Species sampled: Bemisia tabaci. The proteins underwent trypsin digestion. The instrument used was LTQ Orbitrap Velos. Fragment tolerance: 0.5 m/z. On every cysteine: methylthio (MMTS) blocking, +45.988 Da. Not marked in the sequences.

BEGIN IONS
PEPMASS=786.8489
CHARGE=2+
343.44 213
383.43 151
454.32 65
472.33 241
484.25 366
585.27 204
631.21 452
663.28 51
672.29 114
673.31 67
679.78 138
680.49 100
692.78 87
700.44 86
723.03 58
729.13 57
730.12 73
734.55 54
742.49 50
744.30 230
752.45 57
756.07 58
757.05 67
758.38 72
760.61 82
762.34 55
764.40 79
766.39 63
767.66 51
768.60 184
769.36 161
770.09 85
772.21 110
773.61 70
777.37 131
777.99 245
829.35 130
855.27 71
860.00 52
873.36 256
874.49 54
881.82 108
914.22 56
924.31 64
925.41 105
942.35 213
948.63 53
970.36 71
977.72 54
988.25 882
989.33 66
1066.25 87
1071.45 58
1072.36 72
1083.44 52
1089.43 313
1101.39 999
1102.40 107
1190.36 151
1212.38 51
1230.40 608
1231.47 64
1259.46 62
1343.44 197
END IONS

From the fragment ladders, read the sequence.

Charge 2+ and m/z 786.8489 put the neutral mass of the precursor at 1571.683 Da.

y fragments, read from the C-terminus, starting with one water and one proton (19.018):
y? 484.25: +465.23 = an unresolved gap
y? 631.21: +146.96 = F
y? 744.30: +113.09 = L/I
y? 873.36: +129.06 = E
y? 988.25: +114.89 = D
y? 1101.39: +113.14 = L/I
y? 1230.40: +129.01 = E
y? 1343.44: +113.04 = L/I
From the last y ion up to MH+: 229.25 = a mass that would fit D + N, or K/Q + T

b series, N-terminal end first, starting from the mass of a proton (1.007):
b? 472.33: +471.32 = an unresolved gap
b? 585.27: +112.94 = L/I
b? 700.44: +115.17 = D
b? 829.35: +128.91 = E
b? 942.35: +113.00 = L/I
b? 1089.43: +147.08 = F
b? 1190.36: +100.93 = T
Taking water and the last b ion from MH+ leaves 364.32 = an unresolved gap

That gives [gap 229.25]LELDELFT[gap 364.32]; these steps do not settle the rest. Each L may be isoleucine.

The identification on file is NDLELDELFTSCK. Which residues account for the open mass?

229.25: ND, 229.070 by calculation
364.32: SC[Methylthio]K, 364.124 by calculation
The peptide's calculated mass is 1571.685 Da.

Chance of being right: 0.99
Explained peaks: b(4)-H2O 454.32, b(4) 472.33, y(4) 484.25, b(5) 585.27, y(5) 631.21, y(11) 2+ or a(6) 672.29, b(6) 700.44, y(6) 744.30, parent-H2O 2+ 777.99, b(7) 829.35, y(7)-H2O 855.27, y(7) 873.36, y(7) 13C 874.49, b(8)-H2O 924.31, b(8)-NH3 925.41, b(8) 942.35, y(8)-H2O 970.36, y(8) 988.25, y(8) 13C 989.33, b(9)-H2O 1071.45, b(9)-NH3 1072.36, y(9)-H2O 1083.44, b(9) 1089.43, y(9) 1101.39, y(9) 13C 1102.40, b(10) 1190.36, y(10)-H2O 1212.38, y(10) 1230.40, y(10) 13C 1231.47, b(11)-H2O 1259.46, y(11) 1343.44